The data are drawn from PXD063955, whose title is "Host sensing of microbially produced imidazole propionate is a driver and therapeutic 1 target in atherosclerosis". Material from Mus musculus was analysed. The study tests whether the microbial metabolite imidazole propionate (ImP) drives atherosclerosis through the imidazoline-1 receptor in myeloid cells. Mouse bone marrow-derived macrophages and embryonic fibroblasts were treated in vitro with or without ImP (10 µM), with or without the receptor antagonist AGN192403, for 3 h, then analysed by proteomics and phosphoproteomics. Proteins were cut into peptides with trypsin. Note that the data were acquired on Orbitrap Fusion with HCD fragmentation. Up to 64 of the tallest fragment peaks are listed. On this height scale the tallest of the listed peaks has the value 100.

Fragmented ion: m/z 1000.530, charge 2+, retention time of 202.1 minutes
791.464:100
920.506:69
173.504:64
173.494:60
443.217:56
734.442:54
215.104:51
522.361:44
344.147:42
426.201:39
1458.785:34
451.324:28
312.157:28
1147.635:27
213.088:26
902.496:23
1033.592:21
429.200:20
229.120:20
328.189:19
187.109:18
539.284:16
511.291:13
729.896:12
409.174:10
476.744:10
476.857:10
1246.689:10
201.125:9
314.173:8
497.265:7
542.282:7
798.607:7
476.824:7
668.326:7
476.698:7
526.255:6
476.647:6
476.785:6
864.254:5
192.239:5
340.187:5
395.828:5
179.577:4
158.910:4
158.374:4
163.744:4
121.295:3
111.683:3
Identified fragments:
- 451.324: y1+ +K[+304.2071]
- 522.361: y2+ +A
- 734.442: y4+ +PD
- 791.464: y5+ +G
- 920.506: y6+ +E
- 1033.592: y7+ +I
- 1147.635: y8+ +N
- 1458.785: y11+ +PDV
- 729.896: y11++
- 215.104: b2+ +VD
- 328.189: b3+ +I
- 443.217: b4+ +D
- 542.282: b5+ +V
- 902.496: y6-H2O+
- 187.109: a2+
- 201.125: int. DI-CO
- 213.088: int. PD
- 229.120: int. DI
- 312.157: int. DVP
- 344.147: int. DID
- 426.201: int. PDVN
- 539.284: int. PDVNI
- 668.326: int. PDVNIE
Suggested sequence: VDIDVPDVNIEGPDAK[+304.2071], 99%
Chemical formula: C81[13C]7H143N19[15N]2O31
Share of listed intensity explained: 72%
Backbone bonds with an ion: 11 of 15
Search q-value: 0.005
Precursor neutral mass: 1999.045 Da
Order not shown by the fragments: V1-D2, P6-V8, P13-D14